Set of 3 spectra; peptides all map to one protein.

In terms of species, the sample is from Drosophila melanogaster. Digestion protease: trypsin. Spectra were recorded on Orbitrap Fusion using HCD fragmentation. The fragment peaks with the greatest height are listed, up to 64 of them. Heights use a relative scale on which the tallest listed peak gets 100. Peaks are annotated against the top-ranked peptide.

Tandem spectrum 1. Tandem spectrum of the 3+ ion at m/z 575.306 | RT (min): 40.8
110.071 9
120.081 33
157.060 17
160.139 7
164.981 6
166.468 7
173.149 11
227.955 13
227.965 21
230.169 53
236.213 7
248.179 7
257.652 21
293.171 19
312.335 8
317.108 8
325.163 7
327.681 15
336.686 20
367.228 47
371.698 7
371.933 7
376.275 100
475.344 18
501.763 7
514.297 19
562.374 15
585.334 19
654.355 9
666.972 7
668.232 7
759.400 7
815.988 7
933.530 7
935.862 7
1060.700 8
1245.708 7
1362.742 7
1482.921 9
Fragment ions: 110.071 -> H immonium; 120.081 -> F immonium; 230.169 -> tag ion; 257.652 -> b2(2+); 293.171 -> b3(2+); 317.108 -> int. SDN; 327.681 -> b4-H2O(2+); 336.686 -> b4(2+); 367.228 -> b1; 376.275 -> y1; 475.344 -> y2; 514.297 -> b2; 562.374 -> y3; 585.334 -> b3; 654.355 -> b4-H2O; 759.400 -> b5
Possible identities:
* [TMT6plex]-HFASSSSDNSVK[TMT6plex]: confident, 99%

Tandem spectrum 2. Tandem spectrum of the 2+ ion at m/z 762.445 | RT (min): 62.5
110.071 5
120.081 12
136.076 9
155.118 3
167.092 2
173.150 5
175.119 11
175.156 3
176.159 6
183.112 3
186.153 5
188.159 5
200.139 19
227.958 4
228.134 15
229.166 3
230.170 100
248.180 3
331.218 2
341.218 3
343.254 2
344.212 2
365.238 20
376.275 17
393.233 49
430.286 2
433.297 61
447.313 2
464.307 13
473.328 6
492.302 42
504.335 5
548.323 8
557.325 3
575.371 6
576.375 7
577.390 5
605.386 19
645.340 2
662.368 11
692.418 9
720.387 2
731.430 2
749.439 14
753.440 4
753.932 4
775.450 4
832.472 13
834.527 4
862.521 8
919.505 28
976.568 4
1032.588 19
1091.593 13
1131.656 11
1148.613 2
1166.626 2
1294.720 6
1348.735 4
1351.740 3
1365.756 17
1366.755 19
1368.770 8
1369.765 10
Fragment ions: 136.076 -> Y immonium; 200.139 -> int. LN-CO; 228.134 -> int. LN; 230.170 -> tag ion; 365.238 -> a1; 376.275 -> y1; 393.233 -> b1; 433.297 -> y2; 464.307 -> a2; 492.302 -> b2; 548.323 -> y3; 557.325 -> y9-H2O(2+); 577.390 -> a3; 605.386 -> b3; 645.340 -> y4-NH3; 662.368 -> y4; 692.418 -> b4; 731.430 -> b5-H2O; 749.439 -> b5; 753.440 -> parent-H2O(2+); 753.932 -> parent-NH3(2+); 775.450 -> y5; 832.472 -> y6; 834.527 -> a6; 862.521 -> b6; 919.505 -> y7; 976.568 -> b7; 1032.588 -> y8; 1091.593 -> b8; 1131.656 -> y9; 1148.613 -> b9
Possible identities:
* [TMT6plex]-YVISGLNDGK[TMT6plex]: confident, 99%

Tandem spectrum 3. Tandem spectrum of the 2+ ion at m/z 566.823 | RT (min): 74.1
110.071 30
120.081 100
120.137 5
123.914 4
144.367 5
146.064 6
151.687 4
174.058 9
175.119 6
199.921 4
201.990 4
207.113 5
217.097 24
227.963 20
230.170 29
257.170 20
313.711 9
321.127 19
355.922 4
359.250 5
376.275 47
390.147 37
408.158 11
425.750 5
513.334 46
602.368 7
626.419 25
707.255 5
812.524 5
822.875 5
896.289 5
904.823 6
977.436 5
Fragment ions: 110.071 -> H immonium; 120.081 -> F immonium; 146.064 -> a1; 174.058 -> b1; 230.170 -> tag ion; 321.127 -> b2; 359.250 -> y1-NH3; 376.275 -> y1; 390.147 -> b3-H2O; 408.158 -> b3; 513.334 -> y2; 626.419 -> y3; 812.524 -> y5
Possible identities:
* [Acetyl]-MFSVLHK[TMT6plex]: confident, 99%

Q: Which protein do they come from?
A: Uncharacterized protein (Ski8, Q9XZ19).

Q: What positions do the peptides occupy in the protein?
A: MFSVLHK (1-7), YVISGLNDGK (141-150), HFASSSSDNSVK (268-279).

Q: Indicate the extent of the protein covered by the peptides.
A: Covered residues: 29/331 (9%).